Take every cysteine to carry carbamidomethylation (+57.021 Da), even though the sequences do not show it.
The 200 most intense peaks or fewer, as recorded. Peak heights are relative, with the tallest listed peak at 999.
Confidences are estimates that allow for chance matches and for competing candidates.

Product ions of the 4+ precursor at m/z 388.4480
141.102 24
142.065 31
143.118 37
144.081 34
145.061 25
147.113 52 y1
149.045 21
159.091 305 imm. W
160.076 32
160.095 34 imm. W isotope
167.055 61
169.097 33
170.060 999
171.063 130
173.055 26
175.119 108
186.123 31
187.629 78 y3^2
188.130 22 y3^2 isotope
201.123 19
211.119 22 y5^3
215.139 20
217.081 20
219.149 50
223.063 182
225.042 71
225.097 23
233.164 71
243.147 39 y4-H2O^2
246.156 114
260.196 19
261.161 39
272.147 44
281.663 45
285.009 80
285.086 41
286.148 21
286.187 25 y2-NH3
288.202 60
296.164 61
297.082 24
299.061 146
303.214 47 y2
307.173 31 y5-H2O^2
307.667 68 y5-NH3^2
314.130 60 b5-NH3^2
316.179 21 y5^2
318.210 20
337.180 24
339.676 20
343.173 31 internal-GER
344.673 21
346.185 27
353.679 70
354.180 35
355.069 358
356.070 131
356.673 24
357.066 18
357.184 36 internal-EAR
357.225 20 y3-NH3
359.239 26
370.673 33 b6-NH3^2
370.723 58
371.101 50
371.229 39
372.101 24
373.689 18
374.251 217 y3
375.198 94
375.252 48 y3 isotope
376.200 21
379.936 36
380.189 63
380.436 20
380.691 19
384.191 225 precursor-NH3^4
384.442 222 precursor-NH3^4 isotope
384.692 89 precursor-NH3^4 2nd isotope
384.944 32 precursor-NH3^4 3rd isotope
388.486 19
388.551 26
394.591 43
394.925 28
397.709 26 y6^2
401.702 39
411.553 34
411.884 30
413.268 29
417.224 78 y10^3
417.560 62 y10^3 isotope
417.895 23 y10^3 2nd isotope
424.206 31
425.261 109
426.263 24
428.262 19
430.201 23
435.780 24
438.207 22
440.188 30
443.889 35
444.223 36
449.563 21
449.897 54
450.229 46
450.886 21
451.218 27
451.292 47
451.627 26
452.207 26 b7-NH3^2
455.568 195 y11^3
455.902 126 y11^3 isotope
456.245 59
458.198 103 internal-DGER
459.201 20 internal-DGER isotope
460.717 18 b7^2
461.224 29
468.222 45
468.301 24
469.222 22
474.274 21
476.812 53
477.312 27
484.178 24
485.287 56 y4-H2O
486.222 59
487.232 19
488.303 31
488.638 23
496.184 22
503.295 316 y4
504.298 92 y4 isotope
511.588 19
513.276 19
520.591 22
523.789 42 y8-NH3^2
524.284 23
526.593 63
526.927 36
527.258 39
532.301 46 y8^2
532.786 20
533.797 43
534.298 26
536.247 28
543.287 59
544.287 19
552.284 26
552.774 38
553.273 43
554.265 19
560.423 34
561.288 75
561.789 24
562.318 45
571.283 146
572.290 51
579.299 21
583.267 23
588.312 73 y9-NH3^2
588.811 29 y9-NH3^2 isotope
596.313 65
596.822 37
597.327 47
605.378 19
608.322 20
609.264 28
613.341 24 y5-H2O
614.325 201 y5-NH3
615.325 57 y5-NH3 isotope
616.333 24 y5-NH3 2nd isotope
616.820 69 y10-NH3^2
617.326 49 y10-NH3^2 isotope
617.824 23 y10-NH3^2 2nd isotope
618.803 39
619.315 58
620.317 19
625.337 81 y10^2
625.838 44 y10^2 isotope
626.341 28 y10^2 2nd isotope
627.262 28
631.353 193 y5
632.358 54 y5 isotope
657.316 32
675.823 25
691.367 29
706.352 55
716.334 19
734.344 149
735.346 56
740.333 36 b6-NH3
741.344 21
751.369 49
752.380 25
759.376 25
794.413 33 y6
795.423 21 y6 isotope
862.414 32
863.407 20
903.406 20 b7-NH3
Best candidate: WDGERLYQEARK, 99%
Organism: Homo sapiens; Measured neutral mass: 1549.763 Da; Order taken from the database: G3-E4, R5-L6

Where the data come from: The sample was taken from Homo sapiens. Conditions of this sample: strain: NB4; material: cells; medium: RPMI-1640; method: label-free nanoLC-MS/MS, Q Exactive, Top10 HCD. For digestion, trypsin was used. For these spectra the fragmentation method was HCD.